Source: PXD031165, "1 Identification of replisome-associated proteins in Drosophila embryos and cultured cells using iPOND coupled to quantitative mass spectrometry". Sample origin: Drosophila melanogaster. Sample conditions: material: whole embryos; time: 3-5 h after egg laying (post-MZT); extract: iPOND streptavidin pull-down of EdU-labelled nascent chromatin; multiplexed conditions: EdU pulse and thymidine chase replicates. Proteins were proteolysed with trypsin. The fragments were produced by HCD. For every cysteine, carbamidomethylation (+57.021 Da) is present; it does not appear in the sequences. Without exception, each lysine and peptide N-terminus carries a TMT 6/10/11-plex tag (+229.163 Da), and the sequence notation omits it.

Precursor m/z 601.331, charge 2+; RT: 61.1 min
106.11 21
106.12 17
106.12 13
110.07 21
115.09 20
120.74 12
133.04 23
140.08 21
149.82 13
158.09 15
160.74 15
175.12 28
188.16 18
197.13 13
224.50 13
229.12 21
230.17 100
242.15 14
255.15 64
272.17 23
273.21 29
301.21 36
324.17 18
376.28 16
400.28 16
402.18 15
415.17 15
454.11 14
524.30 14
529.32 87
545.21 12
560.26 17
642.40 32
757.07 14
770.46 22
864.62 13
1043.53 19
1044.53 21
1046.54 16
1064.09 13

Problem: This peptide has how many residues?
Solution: Residue count: 8.

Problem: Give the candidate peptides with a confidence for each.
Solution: AVELQCPR
Conf.: very high
Could also be: none found

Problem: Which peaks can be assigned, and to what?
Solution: 175.12 = y1, 272.17 = y2, 560.26 = y4, 301.21 = b1, 400.28 = b2, 529.32 = b3, 642.40 = b4, 770.46 = b5, 158.09 = y1-NH3, 255.15 = y2-NH3, 415.17 = y3-NH3, 273.21 = a1, 229.12 = internal VE, 242.15 = internal LQ, 402.18 = internal LQC, 133.04 = C(cam) immonium, 230.17 = tag ion

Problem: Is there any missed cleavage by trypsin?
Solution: The peptide contains none.

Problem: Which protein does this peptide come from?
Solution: SD26038p (Sat, Q8MRT7), residues 116 to 123.

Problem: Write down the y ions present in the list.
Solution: y1, y2 and y4.